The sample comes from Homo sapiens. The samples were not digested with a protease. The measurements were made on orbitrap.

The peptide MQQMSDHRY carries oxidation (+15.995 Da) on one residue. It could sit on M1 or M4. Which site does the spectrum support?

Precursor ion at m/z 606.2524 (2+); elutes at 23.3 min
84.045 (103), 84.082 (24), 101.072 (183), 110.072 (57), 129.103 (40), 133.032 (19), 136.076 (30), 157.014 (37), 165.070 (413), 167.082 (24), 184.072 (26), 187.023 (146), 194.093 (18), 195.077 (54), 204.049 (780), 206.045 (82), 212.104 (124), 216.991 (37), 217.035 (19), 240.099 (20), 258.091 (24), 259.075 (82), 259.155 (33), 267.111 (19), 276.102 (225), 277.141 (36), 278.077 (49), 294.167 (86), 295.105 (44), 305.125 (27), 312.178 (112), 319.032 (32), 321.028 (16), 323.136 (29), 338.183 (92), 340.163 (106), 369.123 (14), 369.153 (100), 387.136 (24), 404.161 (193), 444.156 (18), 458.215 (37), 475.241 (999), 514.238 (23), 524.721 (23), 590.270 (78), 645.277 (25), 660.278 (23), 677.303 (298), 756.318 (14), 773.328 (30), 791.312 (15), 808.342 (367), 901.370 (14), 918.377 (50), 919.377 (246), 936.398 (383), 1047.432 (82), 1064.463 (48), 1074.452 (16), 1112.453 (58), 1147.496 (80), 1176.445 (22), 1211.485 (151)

The modification is on M1: M(+15.99)QQMSDHRY. Judged by b2 at 276.102, y6 at 808.342 and y7 at 936.398, the fit is to M1 and not to M4.

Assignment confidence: high, 99%
Annotation: imm. Q-NH3 = 84.045 | imm. Q = 101.072 | imm. H = 110.072 | imm. Y = 136.076 | b2-CH4SO = 212.104 | b2-H2O = 258.091 | b2-NH3 = 259.075 | b2 = 276.102 | HR internal = 294.167 | y2 = 338.183 | b3-CH4SO = 340.163 | b3-NH3 = 387.136 | b3 = 404.161 | y3-NH3 = 458.215 | y3 = 475.241 | y4 = 590.270 | y5-NH3 = 660.278 | y5 = 677.303 | y6-NH3 = 791.312 | y6 = 808.342 | y7-NH3 = 919.377 | y7 = 936.398 | y8-NH3 = 1047.432 | y8 = 1064.463